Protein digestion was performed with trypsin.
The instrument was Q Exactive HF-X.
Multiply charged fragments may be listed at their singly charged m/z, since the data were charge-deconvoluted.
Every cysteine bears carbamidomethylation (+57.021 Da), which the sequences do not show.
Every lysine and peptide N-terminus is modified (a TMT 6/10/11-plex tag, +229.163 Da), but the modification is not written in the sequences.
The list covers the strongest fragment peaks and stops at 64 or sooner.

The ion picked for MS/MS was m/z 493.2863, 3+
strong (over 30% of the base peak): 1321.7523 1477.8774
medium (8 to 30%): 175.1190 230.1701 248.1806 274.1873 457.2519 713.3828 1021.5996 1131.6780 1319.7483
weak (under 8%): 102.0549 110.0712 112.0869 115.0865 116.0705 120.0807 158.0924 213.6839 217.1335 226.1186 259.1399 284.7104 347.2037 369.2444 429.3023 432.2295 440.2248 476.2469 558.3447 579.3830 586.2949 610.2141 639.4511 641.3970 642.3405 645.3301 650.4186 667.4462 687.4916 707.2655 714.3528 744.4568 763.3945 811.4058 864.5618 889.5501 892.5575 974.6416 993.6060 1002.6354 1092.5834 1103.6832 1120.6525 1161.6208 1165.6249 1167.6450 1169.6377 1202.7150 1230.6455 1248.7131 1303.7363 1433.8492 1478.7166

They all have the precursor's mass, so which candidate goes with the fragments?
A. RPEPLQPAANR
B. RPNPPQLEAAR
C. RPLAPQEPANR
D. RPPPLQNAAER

(C)

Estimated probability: 99%
Annotation: y1 = 175.12 | y4 = 457.25 | y5 = 586.29 | y6 = 714.35 | y7 = 811.41 | y10 = 1092.58 | b4 = 667.45 | b6 = 892.56 | b7 = 1021.60 | b10 = 1303.74 | y1-17 = 158.09 | y4-17 = 440.22 | b3-17 = 579.38 | b4-17 = 650.42 | a4 = 639.45 | a6 = 864.56 | a7 = 993.61 | E immonium = 102.05 | R-17 immonium = 112.09 | cleaved tag = 230.17